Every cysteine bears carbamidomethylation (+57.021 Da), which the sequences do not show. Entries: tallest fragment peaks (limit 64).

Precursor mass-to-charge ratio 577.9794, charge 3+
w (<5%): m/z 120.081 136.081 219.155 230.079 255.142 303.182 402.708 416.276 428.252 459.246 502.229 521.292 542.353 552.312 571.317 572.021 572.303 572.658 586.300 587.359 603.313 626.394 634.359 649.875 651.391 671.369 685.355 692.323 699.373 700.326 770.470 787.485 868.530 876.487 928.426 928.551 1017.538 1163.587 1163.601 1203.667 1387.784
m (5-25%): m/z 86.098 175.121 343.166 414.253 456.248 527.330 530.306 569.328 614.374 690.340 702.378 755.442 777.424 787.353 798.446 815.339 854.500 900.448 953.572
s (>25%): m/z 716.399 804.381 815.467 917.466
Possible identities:
#1 LDNLIFVINCNLQR | 0.99
Molecular formula: C76H126N22O22S; Error: +1.5 ppm; Cleavages seen: 10 of 13; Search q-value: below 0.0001; Order not shown by the fragments: L1-N3, N11-L12
Explained peaks: 175.121 y1, 303.182 y2, 530.306 y4, 690.340 y5, 804.381 y6, 917.466 y7, 1163.601 y9, 343.166 b3, 456.248 b4, 569.328 b5, 716.399 b6, 815.467 b7, 928.551 b8, 787.353 y6-NH3, 900.448 y7-NH3, 552.312 b5-NH3, 699.373 b6-NH3, 798.446 b7-NH3, 428.252 a4, 572.303 p-NH3^3, 230.079 DN internal, 86.098 immonium L/I, 120.081 immonium F
Probable second peptide in the scan: DLGKIDLVVYSLAAPR [z=3] - 527.330 y5, 777.424 y7, 854.500 b8, 953.572 b9, 1203.667 b11, 1387.784 b13

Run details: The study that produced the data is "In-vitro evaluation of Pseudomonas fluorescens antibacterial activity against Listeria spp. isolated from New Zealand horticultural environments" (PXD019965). Organism: Pseudomonas fluorescens. The digestion used trypsin. Acquired on TripleTOF 6600.